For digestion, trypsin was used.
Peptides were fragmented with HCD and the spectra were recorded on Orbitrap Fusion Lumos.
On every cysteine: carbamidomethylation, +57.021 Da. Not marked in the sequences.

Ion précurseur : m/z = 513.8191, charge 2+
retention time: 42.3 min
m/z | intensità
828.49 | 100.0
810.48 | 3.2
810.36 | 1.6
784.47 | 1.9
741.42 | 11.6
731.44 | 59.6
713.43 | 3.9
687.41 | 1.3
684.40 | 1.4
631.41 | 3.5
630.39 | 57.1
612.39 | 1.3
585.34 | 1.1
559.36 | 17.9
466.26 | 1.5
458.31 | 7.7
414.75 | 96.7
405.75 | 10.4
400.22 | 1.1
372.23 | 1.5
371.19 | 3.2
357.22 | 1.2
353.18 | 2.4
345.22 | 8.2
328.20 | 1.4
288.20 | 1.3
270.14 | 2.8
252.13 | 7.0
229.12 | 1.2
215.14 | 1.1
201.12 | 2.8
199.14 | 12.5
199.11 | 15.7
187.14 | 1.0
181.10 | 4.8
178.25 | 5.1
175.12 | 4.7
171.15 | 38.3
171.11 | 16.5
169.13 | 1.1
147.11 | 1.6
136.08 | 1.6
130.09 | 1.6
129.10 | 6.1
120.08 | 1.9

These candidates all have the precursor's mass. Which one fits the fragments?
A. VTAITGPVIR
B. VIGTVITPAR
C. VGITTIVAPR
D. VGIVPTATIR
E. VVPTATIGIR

It is E, VVPTATIGIR. Per candidate, the matched b and y ions number 3 for A, 1 for B, 1 for C, 2 for D and 10 for E.

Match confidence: 0.99
Annotation: internal-IG = 171.11 | a2 = 171.15 | y1 = 175.12 | internal-PT-H2O = 181.10 | internal-TI-CO = 187.14 | internal-PT = 199.11 | b2 = 199.14 | internal-TI = 215.14 | internal-PTA-H2O = 252.13 | internal-PTA = 270.14 | y2 = 288.20 | y3-NH3 = 328.20 | y3 = 345.22 | y7-H2O^2+ = 357.22 | internal-PTAT = 371.19 | y8-H2O^2+ = 405.75 | y8^2+ = 414.75 | y4 = 458.31 | y5 = 559.36 | y6-H2O = 612.39 | y6 = 630.39 | y7-H2O = 713.43 | y7 = 731.44 | y8-H2O = 810.48 | y8 = 828.49